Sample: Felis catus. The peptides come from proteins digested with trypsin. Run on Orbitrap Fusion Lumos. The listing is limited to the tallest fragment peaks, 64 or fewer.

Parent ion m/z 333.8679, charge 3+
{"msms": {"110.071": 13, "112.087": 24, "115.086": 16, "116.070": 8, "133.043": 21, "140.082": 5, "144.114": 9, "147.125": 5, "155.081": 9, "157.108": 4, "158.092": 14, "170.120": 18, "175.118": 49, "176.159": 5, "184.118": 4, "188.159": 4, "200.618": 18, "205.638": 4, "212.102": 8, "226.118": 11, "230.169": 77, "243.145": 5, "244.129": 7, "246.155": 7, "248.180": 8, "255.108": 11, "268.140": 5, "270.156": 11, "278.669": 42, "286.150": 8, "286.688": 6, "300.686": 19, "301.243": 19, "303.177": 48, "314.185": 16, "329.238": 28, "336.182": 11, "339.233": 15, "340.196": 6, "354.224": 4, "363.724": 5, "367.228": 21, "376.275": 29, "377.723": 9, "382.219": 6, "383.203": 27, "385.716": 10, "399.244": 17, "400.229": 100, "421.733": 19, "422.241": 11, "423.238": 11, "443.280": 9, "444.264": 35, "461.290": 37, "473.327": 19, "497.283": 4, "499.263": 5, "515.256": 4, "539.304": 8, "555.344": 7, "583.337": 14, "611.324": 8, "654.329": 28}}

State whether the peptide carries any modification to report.
Yes, namely a TMT 6/10/11-plex tag on the N-terminus.

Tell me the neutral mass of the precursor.
Neutral mass = 3 × (m/z − 1.00728) = 998.582 Da.

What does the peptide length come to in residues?
Peptide length = 7 residues.

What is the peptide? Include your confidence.
[+229.1629]-VDRPGAR - 0.99

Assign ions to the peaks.
400.229 = y(4), 230.169 = tag ion, 175.118 = y(1), 303.177 = y(3), 278.669 = y(5)^2+, 444.264 = b(2), 654.329 = y(6)-NH3, 329.238 = b(1), 383.203 = y(4)-NH3, 112.087 = immonium R-NH3, 301.243 = a(1), 300.686 = b(3)^2+, 200.618 = y(4)^2+, 583.337 = b(3)-NH3, 158.092 = y(1)-NH3, 270.156 = y(5)-NH3^2+, 226.118 = PGA internal, 336.182 = y(6)^2+, 377.723 = b(5)^2+, 155.081 = PG internal, 539.304 = y(5)-NH3, 286.150 = y(3)-NH3, 246.155 = y(2), 382.219 = y(4)-H2O, 157.108 = y(1)-H2O

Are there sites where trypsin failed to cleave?
None present.

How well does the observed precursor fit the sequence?
By calculation the m/z is 333.8681, which means an error of -0.5 ppm.